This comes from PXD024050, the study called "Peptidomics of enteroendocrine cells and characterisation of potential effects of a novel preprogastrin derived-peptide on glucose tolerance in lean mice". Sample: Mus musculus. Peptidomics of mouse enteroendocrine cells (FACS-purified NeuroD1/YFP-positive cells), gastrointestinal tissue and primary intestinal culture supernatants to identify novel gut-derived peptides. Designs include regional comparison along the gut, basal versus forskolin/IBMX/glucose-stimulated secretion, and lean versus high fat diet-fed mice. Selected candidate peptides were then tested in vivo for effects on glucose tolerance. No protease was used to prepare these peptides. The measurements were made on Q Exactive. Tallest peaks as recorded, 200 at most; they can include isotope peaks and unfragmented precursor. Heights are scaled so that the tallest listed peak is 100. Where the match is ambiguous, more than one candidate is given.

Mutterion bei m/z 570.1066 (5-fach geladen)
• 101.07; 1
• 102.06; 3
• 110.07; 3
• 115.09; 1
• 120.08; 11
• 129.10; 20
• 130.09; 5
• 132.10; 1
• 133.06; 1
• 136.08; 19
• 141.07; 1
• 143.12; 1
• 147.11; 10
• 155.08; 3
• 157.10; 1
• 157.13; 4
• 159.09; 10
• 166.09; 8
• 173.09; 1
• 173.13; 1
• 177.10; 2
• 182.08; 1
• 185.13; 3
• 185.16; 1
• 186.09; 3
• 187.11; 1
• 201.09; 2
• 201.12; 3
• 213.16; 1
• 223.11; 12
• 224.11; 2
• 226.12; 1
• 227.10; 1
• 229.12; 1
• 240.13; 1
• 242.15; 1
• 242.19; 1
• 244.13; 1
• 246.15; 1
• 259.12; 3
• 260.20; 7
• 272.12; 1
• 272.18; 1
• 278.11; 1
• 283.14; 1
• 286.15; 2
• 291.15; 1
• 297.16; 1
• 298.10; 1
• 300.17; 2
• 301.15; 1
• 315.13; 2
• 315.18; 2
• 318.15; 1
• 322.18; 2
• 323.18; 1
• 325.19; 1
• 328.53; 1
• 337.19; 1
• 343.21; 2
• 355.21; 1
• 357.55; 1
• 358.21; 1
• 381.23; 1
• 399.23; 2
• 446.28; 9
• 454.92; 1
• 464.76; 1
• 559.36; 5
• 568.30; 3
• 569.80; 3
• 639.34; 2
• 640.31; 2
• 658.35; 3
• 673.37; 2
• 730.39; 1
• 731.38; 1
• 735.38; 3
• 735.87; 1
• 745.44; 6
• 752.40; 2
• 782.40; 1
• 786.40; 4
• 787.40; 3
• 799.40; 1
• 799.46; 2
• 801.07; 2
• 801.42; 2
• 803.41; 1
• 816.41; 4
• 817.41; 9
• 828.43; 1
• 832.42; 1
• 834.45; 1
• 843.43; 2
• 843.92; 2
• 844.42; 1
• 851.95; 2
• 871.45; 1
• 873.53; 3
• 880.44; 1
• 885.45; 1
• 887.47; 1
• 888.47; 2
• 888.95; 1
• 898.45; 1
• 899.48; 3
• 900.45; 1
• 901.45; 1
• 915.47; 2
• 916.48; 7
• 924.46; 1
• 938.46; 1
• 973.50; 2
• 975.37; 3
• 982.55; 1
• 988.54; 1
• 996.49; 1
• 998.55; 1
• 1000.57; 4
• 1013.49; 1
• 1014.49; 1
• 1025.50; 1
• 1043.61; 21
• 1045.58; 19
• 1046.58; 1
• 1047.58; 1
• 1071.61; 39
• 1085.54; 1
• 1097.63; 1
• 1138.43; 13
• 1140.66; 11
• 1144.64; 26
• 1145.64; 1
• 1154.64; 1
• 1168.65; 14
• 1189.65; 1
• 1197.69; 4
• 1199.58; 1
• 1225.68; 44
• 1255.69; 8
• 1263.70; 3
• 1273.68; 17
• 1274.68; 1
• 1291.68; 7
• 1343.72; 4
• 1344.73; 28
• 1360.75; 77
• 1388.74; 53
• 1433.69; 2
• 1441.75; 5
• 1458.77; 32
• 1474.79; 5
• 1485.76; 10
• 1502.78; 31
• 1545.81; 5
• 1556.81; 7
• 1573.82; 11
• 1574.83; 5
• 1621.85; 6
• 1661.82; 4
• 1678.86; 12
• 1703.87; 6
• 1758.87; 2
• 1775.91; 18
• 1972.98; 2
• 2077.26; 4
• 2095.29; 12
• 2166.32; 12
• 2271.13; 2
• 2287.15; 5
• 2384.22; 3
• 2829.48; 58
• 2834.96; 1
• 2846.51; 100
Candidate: RELPGRKYAPGYNAEVGDKWIWLK
P(correct): 0.99
Alternative assignments: none
Chemical formula: C133H200N36O34 | Precursor mass error: -2.2 ppm | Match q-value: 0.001 | Species: Mus musculus | Neutral mass: 2845.497 Da
Peaks accounted for: 102.06 imm(E), 129.10 y1-H2O, 130.09 y1-NH3, 136.08 imm(Y), 147.11 y1, 155.08 int(PG), 157.10 int(VG), 159.09 imm(W), 173.09 int(AE-CO), 186.09 int(NA), 201.09 int(AE), 201.12 int(EV-CO), 226.12 int(APG), 229.12 int(EV), 240.13 b4-NH3^2+, 242.19 y2-H2O, 244.13 int(DK), 260.20 y2, 272.12 int(VGD), 272.18 int(WI-CO), 278.11 int(YN), 286.15 b2, 300.17 int(WI), 301.15 int(GDK), 315.13 int(NAE), 318.15 int(PGY), 355.21 b6^2+, 381.23 b3-H2O, 399.23 b3, 446.28 y3, 559.36 y4, 568.30 b15^3+, 745.44 y5, 843.43 b15-NH3^2+, 851.95 b15^2+, 873.53 y6, 888.47 y15^2+, 915.47 y16-NH3^2+, 982.55 b8-H2O, 1000.57 b8, 1043.61 a9, 1045.58 y8, 1046.58 y8 M+1, 1071.61 b9, 1140.66 a10, 1144.64 y9, 1145.64 y9 M+1, 1168.65 b10, 1197.69 a11, 1225.68 b11, 1255.69 y10-H2O, 1273.68 y10, 1274.68 y10 M+1, 1344.73 y11, 1360.75 a12, 1388.74 b12, 1441.75 y12-NH3, 1458.77 y12, 1474.79 a13, 1485.76 b13-NH3, 1502.78 b13, 1556.81 b14-NH3, 1573.82 b14, 1574.83 b14 M+1, 1621.85 y13, 1661.82 y14-NH3, 1678.86 y14, 1758.87 y15-NH3, 1775.91 y15, 2271.13 b20-NH3, 2384.22 b21-NH3, 2846.51 precursor